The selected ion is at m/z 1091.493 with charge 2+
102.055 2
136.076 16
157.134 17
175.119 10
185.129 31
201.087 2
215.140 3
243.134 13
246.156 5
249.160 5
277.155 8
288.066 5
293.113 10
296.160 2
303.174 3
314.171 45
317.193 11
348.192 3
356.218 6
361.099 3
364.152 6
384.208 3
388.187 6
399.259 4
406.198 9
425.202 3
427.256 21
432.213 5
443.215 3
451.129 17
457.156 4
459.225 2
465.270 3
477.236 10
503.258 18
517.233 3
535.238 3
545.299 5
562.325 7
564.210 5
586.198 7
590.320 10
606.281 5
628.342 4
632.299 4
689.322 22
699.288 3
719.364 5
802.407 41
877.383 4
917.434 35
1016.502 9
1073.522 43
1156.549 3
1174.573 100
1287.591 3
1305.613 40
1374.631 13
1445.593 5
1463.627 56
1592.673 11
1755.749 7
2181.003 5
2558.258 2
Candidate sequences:
1) ALELYEC[Carbamidomethyl]M[Oxidation]T[Dehydrated]GVDLGEGEAAR [90%]
Formula: C91H144N24O34S2 | Monoisotopic mass: 2180.9718 Da | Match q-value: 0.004
Matched peaks: 102.055 E immonium, 136.076 Y immonium, 157.134 a2, 175.119 y1, 185.129 b2, 201.087 internal-EA, 215.140 internal-LE-28, 243.134 internal-LE, 246.156 y2, 249.160 internal-LY-28, 277.155 internal-LY, 293.113 internal-YE, 296.160 b3-18, 314.171 b3, 317.193 y3, 356.218 internal-LEL, 388.187 internal-ELY-18, 399.259 a4, 406.198 internal-ELY, 427.256 b4, 503.258 y5, 535.238 internal-ELYE, 562.325 a5, 590.320 b5, 632.299 y6, 689.322 y7, 719.364 b6, 802.407 y8, 917.434 y9, 1016.502 y10, 1073.522 y11, 1463.627 y14, 1592.673 y15, 1755.749 y16

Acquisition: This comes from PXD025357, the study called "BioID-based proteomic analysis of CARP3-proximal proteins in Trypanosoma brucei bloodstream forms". Sample organism: Trypanosoma brucei. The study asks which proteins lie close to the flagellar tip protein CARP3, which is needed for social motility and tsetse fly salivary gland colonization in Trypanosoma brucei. The sample: material: cells; time: bloodstream form. The protease used was trypsin. Mass spectrometer used: Q Exactive. Peaks come from MaxQuant's processed lists, in which most multiply charged fragments are given as 1+.